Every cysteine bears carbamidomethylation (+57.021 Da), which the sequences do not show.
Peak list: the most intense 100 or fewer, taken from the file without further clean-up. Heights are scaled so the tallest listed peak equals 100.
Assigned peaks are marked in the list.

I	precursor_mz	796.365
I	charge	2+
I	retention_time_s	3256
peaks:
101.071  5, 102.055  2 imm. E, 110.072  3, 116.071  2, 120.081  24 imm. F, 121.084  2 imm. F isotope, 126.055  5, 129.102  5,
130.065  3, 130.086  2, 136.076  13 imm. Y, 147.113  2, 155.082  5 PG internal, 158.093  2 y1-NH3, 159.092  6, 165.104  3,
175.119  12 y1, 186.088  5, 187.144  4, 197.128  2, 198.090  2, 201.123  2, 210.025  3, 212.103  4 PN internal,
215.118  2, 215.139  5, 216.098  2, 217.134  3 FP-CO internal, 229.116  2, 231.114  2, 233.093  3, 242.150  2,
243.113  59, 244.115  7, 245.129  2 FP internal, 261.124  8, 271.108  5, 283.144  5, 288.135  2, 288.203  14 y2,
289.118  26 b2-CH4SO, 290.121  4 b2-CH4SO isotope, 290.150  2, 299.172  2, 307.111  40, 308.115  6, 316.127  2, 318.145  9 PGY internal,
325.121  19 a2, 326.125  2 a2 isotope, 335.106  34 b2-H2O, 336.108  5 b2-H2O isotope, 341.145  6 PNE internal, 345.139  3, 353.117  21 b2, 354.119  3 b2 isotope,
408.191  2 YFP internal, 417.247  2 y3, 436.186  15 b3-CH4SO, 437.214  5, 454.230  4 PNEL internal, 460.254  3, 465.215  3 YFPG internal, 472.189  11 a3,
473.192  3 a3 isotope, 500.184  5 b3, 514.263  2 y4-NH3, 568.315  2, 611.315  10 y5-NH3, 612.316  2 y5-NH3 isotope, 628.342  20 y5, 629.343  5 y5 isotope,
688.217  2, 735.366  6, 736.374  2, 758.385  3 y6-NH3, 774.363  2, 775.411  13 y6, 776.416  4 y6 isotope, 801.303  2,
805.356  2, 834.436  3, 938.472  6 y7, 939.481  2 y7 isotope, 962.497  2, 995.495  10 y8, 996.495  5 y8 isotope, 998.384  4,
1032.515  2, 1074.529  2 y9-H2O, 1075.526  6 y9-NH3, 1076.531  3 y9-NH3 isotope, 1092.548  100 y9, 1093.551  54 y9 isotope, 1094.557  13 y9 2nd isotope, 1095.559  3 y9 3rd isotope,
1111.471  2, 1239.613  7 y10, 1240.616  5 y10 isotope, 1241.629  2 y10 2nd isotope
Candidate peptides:
1) (ac)-M(ox)YFPGYFPNELR | secure, 99%
Modifications: acetylation on the N-terminus and oxidation on M1 | Formula: C76H102N16O20S | Explained intensity: 68% | Protein match: Izumo sperm-egg fusion protein 4 (IZUMO4, Q1ZYL8) | Position in protein: 96-107 | Precursor neutral mass: 1590.715 Da

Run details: Species: Homo sapiens. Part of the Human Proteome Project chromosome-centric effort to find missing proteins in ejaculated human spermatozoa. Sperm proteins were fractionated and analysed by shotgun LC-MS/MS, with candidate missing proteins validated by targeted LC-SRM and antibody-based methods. Recorded for this sample: material: ejaculated spermatozoa. The enzyme used for digestion was trypsin. Fragmentation by HCD.